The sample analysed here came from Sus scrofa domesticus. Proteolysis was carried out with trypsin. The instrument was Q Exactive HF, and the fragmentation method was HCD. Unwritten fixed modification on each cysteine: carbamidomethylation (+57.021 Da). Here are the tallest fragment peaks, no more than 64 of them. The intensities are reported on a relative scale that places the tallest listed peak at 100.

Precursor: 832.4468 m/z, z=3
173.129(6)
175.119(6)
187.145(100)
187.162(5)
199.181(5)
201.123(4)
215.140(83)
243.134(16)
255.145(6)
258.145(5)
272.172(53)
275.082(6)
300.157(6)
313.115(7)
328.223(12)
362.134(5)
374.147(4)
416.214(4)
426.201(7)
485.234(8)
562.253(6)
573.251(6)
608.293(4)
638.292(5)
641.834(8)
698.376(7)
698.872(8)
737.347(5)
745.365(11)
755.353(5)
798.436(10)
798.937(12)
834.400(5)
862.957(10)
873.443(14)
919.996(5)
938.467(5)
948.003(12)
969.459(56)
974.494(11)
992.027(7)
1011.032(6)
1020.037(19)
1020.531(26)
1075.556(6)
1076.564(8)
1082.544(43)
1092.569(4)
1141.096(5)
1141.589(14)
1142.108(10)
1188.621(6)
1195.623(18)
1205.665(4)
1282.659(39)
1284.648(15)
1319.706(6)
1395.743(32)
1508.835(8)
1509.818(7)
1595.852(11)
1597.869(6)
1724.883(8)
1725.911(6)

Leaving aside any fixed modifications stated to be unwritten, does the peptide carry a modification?
No, none to report.

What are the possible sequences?
TLLEGSGLESILSIIHSCLAEPR
Match probability: 99%

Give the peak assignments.
175.119 [y1], 272.172 [y2], 745.365 [y6], 969.459 [y8], 485.234 [y8(2+)], 1082.544 [y9], 1195.623 [y10], 1282.659 [y11], 641.834 [y11(2+)], 1395.743 [y12], 698.376 [y12(2+)], 1508.835 [y13], 1595.852 [y14], 798.436 [y14(2+)], 1724.883 [y15], 862.957 [y15(2+)], 948.003 [y17(2+)], 1020.037 [y19(2+)], 1141.096 [y21(2+)], 215.140 [b2], 328.223 [b3], 255.145 [y2-NH3], 1011.032 [y19-H2O(2+)], 1075.556 [y20-H2O(2+)], 1188.621 [y22-H2O(2+)], 187.145 [a2], 173.129 [internal SI-CO], 201.123 [internal SI], 243.134 [internal LE], 258.145 [internal SGL], 300.157 [internal LEG], 698.872 [y12(2+) M+1], 798.937 [y14(2+) M+1], 1020.531 [y19(2+) M+1]